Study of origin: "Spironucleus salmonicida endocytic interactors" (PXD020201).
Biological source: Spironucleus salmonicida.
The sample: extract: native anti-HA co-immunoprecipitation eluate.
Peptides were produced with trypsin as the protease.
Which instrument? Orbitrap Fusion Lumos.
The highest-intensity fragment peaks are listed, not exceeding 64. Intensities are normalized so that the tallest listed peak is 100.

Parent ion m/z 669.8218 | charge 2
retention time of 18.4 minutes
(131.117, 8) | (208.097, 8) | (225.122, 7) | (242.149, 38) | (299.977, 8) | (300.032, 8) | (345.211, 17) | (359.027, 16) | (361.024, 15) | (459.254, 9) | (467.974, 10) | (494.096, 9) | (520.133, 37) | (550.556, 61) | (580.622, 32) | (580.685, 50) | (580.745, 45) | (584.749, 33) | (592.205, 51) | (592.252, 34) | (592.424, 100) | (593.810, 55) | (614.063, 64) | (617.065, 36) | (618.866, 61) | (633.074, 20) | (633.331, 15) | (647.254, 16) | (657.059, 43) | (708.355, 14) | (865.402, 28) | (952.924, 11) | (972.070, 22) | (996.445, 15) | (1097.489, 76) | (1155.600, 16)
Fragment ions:
225.12 b2-NH3+
242.15 b2+
345.21 y3+
459.25 y4+
865.40 y7+
996.45 y8+
1097.49 y9+
What it could be:
1. LQTMYQDNPTK - 0.99
Formula: C57H91N15O20S | Theoretical neutral mass: 1337.6286 Da | Precursor mass error: +0.4 ppm | Share of listed intensity explained: 17% | Bond coverage: 5 of 10 | Source protein: Uncharacterized protein (SS50377_12940, V6LRU9) | Order taken from the database: L1-Q2, Y5-D7, P9-K11